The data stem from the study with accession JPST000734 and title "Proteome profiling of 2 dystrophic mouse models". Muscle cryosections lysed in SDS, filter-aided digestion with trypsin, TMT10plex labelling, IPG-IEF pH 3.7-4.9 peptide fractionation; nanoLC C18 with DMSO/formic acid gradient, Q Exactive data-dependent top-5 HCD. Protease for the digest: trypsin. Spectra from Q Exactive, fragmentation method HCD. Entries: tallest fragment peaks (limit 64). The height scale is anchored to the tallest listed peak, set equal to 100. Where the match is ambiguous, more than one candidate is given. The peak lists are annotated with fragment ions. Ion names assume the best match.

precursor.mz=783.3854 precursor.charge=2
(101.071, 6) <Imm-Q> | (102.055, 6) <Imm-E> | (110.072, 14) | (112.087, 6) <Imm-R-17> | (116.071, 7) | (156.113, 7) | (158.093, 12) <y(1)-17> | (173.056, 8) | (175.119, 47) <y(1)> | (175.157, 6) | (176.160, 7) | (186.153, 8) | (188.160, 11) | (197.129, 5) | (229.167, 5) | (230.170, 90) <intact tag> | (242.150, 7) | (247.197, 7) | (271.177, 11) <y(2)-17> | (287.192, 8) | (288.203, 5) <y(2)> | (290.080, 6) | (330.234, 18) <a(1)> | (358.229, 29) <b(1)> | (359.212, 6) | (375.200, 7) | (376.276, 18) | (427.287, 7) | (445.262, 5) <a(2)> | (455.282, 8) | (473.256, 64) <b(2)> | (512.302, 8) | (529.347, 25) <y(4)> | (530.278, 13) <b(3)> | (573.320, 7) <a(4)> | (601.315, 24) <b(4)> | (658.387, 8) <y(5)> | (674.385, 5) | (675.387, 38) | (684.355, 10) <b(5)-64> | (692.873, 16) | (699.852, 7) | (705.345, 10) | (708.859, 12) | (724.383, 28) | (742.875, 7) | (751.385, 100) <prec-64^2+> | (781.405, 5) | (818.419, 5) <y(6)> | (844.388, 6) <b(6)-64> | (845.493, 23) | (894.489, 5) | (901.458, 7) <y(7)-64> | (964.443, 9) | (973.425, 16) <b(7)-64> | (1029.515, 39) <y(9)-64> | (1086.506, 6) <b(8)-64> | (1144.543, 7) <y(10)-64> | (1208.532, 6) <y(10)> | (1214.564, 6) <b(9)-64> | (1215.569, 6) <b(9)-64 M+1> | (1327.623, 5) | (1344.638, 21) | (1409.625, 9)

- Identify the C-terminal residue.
  R, arginine.

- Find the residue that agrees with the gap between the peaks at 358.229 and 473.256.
  They sit 115.027 apart, and that matches aspartate (D) (residue mass 115.027).

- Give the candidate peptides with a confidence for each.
  [TMT6plex]-QDGAM[Oxidation]C[Carbamidomethyl]ELQIR
P(correct): 99%

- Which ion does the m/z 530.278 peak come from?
  The ion at m/z 530.278 is b(3), corresponding to the first 3 residues (QDG), charge 1+.

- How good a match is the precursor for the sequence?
  Calculated m/z 783.3843 implies an error of +1.4 ppm.